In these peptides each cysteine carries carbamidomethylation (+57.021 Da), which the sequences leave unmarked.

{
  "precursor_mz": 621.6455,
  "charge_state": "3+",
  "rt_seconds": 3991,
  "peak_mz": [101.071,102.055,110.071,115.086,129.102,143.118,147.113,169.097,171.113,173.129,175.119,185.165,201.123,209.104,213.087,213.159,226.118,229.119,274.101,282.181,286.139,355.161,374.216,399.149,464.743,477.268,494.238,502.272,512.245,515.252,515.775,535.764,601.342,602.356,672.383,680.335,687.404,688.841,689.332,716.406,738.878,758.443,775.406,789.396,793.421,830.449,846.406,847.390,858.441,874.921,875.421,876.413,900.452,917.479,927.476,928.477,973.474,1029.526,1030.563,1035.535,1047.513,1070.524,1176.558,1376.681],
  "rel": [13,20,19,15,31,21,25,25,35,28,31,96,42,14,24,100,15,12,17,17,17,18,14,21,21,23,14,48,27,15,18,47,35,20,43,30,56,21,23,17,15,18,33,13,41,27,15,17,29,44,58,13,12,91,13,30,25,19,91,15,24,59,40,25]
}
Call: AASGPQPAIPDGEAVQQAR (prob. 90%)
PTMs: none
Formula: C78H127N25O28
Backbone bonds with an ion: 10 of 18
Order taken from the database: A1-Q6, P7-A8, G12-E13, Q17-A18
Ion assignments: 1070.524 = y(10)+; 502.272 = y(4)+; 535.764 = y(10)++; 672.383 = y(6)+; 793.421 = b(9)+; 601.342 = y(5)+; 775.406 = b(9)-H2O+; 175.119 = y(1)+; 680.335 = b(8)+; 858.441 = y(8)+; 512.245 = b(6)+; 973.474 = y(9)+; 399.149 = int(PDGE); 102.055 = Imm-E; 282.181 = int(PAI); 115.086 = a(2)+; 494.238 = b(6)-H2O+; 374.216 = y(3)+; 101.071 = Imm-Q

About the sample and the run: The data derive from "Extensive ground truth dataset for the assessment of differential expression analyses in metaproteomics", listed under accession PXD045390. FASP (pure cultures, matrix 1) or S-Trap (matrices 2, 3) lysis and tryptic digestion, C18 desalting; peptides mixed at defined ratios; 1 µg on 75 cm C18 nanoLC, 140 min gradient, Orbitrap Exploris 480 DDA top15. The peptides result from digestion with trypsin. Acquired on Orbitrap Exploris 480 with HCD.